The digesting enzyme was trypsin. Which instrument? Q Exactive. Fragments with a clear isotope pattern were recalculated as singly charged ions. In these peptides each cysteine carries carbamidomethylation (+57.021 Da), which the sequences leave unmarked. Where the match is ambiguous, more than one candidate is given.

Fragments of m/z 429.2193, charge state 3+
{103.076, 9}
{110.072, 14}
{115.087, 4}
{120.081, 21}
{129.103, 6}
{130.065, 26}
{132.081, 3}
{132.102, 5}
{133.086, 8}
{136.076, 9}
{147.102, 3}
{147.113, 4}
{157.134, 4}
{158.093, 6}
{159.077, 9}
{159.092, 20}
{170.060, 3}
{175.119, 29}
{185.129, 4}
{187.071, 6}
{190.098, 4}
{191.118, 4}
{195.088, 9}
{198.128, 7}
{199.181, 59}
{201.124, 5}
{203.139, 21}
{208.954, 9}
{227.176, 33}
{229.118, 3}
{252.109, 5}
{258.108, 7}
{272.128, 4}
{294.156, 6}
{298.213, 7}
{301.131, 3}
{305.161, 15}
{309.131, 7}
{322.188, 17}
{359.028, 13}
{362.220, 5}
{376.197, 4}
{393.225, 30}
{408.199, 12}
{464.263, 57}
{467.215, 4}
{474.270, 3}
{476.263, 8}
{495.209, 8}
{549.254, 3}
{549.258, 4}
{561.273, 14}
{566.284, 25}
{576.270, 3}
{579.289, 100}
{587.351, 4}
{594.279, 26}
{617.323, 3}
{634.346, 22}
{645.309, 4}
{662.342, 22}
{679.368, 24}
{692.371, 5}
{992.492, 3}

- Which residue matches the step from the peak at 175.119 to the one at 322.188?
  The spacing of 147.069 matches phenylalanine (F), whose residue mass is 147.068.

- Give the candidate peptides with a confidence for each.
  VGHNWLDAAFR, very strong

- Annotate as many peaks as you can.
  110.072 = imm. H | 120.081 = imm. F | 129.103 = a2 | 158.093 = y1-NH3 | 159.077 = DA-CO internal | 159.092 = imm. W | 175.119 = y1 | 187.071 = DA internal | 195.088 = GH internal | 201.124 = LD-CO internal | 229.118 = LD internal | 252.109 = HN internal | 258.108 = DAA internal | 294.156 = b3 | 301.131 = NW internal | 305.161 = y2-NH3 | 309.131 = GHN internal | 322.188 = y2 | 376.197 = y3-NH3 | 393.225 = y3 | 408.199 = b4 | 464.263 = y4 | 495.209 = GHNW internal | 561.273 = y5-H2O | 566.284 = a5 | 576.270 = b5-H2O | 579.289 = y5 | 594.279 = b5 | 692.371 = y6 | 992.492 = y8

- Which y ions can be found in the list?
  y1, y2, y3, y4, y5, y6 and y8.

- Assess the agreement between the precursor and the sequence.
  Expected m/z 429.2194; deviation -0.2 ppm.